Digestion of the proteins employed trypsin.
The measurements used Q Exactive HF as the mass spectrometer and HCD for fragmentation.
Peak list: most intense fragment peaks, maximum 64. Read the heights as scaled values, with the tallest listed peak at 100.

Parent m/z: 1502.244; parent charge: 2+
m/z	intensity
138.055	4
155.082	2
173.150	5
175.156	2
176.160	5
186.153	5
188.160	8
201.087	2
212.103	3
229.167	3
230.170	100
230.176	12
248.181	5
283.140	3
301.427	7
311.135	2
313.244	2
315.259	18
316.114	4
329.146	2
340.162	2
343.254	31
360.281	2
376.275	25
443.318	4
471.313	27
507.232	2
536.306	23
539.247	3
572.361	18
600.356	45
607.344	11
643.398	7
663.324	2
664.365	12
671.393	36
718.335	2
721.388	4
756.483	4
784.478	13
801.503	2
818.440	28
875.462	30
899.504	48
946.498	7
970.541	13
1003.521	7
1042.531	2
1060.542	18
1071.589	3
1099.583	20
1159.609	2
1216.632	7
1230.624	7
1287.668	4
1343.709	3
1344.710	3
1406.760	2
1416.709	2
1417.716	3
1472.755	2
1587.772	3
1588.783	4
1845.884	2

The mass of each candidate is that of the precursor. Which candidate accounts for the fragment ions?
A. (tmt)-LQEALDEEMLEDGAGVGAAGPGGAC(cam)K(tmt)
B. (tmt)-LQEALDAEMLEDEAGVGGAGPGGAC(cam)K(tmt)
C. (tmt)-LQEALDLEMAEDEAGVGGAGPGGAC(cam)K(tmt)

B, peptide (tmt)-LQEALDAEMLEDEAGVGGAGPGGAC(cam)K(tmt). Matched ions (b and y): 15 for A, 26 for B and 23 for C.

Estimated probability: 99%
Peak identities: 155.08 = internal GP, 201.09 = internal EA, 212.10 = internal GPG, 230.17 = whole tag, 283.14 = internal GAGP, 311.14 = internal QEA-18, 315.26 = a1, 316.11 = internal DAE, 329.15 = internal QEA, 343.25 = b1, 376.28 = y1, 443.32 = a2, 471.31 = b2, 536.31 = y2, 572.36 = a3, 600.36 = b3, 607.34 = y3, 643.40 = a4, 664.37 = y4, 671.39 = b4, 721.39 = y5, 756.48 = a5, 784.48 = b5, 818.44 = y6, 875.46 = y7, 899.50 = b6, 946.50 = y8, 970.54 = b7, 1003.52 = y9, 1060.54 = y10, 1071.59 = a8, 1099.58 = b8, 1159.61 = y11, 1216.63 = y12, 1230.62 = b9, 1287.67 = y13, 1343.71 = b10, 1344.71 = b10 M+1, 1416.71 = y14, 1417.72 = y14 M+1, 1472.76 = b11, 1587.77 = b12, 1588.78 = b12 M+1